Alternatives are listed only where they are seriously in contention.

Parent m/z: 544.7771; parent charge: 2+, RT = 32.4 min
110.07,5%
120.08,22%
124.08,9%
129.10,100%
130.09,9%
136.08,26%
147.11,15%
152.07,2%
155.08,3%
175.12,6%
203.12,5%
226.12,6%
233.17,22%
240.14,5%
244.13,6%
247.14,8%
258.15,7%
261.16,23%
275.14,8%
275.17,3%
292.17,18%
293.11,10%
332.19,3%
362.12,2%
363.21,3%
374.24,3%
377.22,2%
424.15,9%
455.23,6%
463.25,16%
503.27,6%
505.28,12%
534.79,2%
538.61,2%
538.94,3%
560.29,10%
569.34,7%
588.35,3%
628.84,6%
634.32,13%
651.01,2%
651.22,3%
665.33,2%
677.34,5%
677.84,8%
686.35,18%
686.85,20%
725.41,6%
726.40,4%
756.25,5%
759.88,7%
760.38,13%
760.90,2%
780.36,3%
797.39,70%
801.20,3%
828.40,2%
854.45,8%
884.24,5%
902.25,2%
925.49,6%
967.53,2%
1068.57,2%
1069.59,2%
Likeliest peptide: YKYEMINK [firm, 99%]
Modifications: none
Precursor mass error: +2.2 ppm
Matched intensity: 55%
Stretches of unproven order: none
Peaks accounted for: {"147.11": "y1", "261.16": "y2", "374.24": "y3", "505.28": "y4", "634.32": "y5", "797.39": "y6", "925.49": "y7", "463.25": "y7^2", "292.17": "b2", "455.23": "b3", "828.40": "b6", "129.10": "y1-H2O", "130.09": "y1-NH3", "244.13": "y2-NH3", "780.36": "y6-NH3", "275.14": "b2-NH3", "424.15": "int. YEM", "136.08": "imm(Y)"}

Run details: Sample origin: Homo sapiens. Peptide fragmentation: HCD.